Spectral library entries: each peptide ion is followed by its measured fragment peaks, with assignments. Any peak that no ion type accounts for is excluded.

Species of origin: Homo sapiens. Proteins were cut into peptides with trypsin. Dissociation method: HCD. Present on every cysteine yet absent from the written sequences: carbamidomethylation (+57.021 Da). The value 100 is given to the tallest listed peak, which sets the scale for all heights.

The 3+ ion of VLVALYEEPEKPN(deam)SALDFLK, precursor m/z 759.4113
120.0810=100 F immonium
129.1026=8 y1-H2O
130.0868=6 y1-NH3
136.0758=38 Y immonium
147.1131=18 y1
171.1132=7 internal VA
185.1279=9 internal AL
185.1648=88 a2
201.1235=67 internal LD-CO
213.1599=95 b2
229.1187=34 internal LD
260.1971=5 y2
284.1972=14 internal LVA
300.1556=20 internal ALD
312.2293=21 b3
355.1976=9 internal PEK
383.2659=14 b4
397.2815=9 internal LVAL
447.2243=5 internal ALDF
680.3616=17 y12++
809.4092=9 y14++
890.9379=48 y15++
947.4778=37 y16++
982.9974=38 y17++
983.4957=50 y17++ iso1
1005.5258=24 y9
1032.5308=77 y18++
1089.0763=6 y19++
1359.7126=23 y12
Chance of being right: 99%

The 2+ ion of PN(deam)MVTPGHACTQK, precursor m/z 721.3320
101.0711=8 Q immonium
104.0530=9 M immonium
110.0714=22 H immonium
129.1024=29 y1-H2O
130.0863=8 y1-NH3
147.1130=20 y1
185.0922=16 a2
213.0871=100 b2
292.1406=8 internal PGH
316.1324=8 a3
344.1278=57 b3
363.1785=12 internal PGHA
519.2231=7 y4-NH3
523.2091=7 internal PGHAC
536.2499=15 y4
607.2870=16 y5
624.2573=8 internal PGHACT
744.3479=13 y6
801.3679=10 y7
898.4226=53 y8
999.4675=15 y9
Chance of being right: 99%

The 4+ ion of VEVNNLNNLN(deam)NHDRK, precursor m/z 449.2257
129.1024=30 y1-H2O
201.1227=92 a2
214.1185=24 internal VN
229.0932=59 internal NN
229.1177=86 b2
303.2140=41 y2
328.1585=28 internal VNN
335.1745=34 y5++
342.1768=9 internal NNL
383.6814=10 y6-H2O++
392.6867=52 y6++
418.2386=13 y3
442.2293=30 b4
457.2044=28 internal EVNN
506.2512=62 y8++
539.2488=38 b5-NH3
554.2618=10 y9-H2O++
554.7565=63 y9-NH3++
556.2712=69 b5
563.2722=82 y9++
669.3408=62 y5
733.8636=9 y12++
767.3457=23 y6-NH3
784.3687=100 y6
897.4521=11 precursor++
Chance of being right: 99%